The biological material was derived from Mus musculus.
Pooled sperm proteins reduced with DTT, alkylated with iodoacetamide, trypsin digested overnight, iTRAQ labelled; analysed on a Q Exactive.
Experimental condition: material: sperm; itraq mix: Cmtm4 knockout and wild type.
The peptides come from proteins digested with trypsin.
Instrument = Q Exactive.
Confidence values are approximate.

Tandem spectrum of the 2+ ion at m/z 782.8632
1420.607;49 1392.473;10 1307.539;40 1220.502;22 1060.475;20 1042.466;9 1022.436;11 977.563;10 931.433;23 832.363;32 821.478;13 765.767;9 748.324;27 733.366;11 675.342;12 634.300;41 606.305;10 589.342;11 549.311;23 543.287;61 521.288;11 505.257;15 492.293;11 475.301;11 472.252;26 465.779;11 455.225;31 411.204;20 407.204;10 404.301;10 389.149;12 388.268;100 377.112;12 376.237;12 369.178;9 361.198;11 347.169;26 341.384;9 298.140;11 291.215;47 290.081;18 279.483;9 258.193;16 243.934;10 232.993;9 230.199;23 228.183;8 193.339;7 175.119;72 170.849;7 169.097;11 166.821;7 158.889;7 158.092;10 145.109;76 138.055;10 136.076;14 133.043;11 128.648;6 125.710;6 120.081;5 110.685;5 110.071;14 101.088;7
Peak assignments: y1 +R = 175.119, y4 +PAE = 472.252, y5 +A = 543.287, y7 +C(cam)E = 832.363, y8 +V = 931.433, y9 +E = 1060.475, y10 +C(cam) = 1220.502, y11 +S = 1307.539, b1 +(itraq4)-L = 258.193, b3 +SC(cam) = 505.257, b4 +E = 634.300, b5 +V = 733.366, b7 +C(cam)E = 1022.436, y1-NH3 = 158.092, y4-NH3 = 455.225, y9-H2O = 1042.466, a1 = 230.199, a4 = 606.305, EAP internal = 298.140, EAPA internal = 369.178, SC(cam)E internal = 377.112, C(cam)EV internal = 389.149, imm(C(cam)) = 133.043, cleaved tag = 145.109
Leading candidate: (itraq4)-LSC(cam)EVC(cam)EAPAER
Reliability: 0.99
Theoretical neutral mass: 1563.7143 Da
Precursor error: -1.6 ppm
Intensity explained: 50%
Backbone bonds with an ion: 8 of 11
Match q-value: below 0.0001
Observed mass: 1563.712 Da
Stretches of unproven order: C6-E7, P9-E11